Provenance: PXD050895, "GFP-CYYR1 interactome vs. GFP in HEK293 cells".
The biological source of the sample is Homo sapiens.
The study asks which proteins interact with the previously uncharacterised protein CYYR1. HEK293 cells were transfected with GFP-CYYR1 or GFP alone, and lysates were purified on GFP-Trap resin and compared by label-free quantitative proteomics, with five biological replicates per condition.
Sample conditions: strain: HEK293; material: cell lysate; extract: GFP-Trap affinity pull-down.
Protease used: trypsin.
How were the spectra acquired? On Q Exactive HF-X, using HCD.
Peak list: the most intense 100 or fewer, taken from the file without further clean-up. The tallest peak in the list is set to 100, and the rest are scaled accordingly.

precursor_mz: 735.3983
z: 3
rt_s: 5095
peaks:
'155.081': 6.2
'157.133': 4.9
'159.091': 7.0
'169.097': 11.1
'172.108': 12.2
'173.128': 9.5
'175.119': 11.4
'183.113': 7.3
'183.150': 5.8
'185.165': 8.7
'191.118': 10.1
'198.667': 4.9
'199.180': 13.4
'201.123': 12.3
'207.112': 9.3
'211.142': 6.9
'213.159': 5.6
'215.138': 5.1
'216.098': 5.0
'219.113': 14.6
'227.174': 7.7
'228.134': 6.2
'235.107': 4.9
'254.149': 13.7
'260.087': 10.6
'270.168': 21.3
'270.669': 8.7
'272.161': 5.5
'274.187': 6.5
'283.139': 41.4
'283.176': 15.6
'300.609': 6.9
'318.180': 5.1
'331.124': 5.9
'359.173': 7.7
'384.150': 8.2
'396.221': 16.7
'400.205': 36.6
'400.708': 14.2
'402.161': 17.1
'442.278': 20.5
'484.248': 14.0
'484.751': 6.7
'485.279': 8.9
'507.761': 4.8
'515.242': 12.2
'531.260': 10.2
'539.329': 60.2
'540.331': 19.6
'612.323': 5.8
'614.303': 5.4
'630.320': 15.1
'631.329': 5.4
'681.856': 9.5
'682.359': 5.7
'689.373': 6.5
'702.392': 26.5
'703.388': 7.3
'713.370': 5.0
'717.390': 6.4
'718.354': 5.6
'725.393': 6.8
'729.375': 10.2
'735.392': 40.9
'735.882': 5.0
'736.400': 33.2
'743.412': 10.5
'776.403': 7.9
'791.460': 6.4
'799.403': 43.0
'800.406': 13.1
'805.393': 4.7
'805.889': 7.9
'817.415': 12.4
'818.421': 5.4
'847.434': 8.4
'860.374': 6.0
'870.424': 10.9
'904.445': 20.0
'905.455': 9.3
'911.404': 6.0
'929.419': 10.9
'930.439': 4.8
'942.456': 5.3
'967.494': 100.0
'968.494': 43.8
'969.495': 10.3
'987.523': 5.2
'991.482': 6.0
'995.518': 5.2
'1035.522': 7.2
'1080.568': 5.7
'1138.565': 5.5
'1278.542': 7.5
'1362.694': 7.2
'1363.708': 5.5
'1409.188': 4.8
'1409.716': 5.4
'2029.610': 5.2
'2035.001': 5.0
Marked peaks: 175.119 [y1]; 799.403 [y8]; 400.205 [y8++]; 870.424 [y9]; 967.494 [y10]; 484.248 [y10++]; 1080.568 [y11]; 1362.694 [y14]; 681.856 [y14++]; 201.123 [b2]; 272.161 [b3]; 531.260 [b6]; 630.320 [b7]; 183.113 [b2-H2O]; 254.149 [b3-H2O]; 612.323 [b7-H2O]; 173.128 [a2]; 228.134 [int(LGG)]; 283.139 [int(PGQ)]; 359.173 [int(VCGV)]; 396.221 [int(LPGQ)]; 400.708 [y8++ iso1]; 484.751 [y10++ iso1]; 631.329 [b7 iso1]; 682.359 [y14++ iso1]; 800.406 [y8 iso1]; 968.494 [y10 iso1]; 969.495 [y10 iso2]; 1363.708 [y14 iso1]
ID: VTAVCGVVLPGQLPAPGELGGNR - firm
Modifications: none
Calculated mass: 2203.1783 Da
Matched intensity: 41%
Backbone bonds with an ion: 10 of 22
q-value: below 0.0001
Taxon: Homo sapiens
Order not shown by the fragments: V1-T2, V4-G6, V8-L9, P10-Q12, P16-N22
Likely also present: SGDAAIVDMVPGKPMCVESFSDYPPLGR, charge 4, m/z 735.35; its peaks: 260.087 [b3]; 331.124 [b4]; 402.161 [b5]; 442.278 [y4]; 515.242 [b6]; 539.329 [y5]; 702.392 [y6]; 817.415 [y7]; 860.374 [b9]; 904.445 [y8]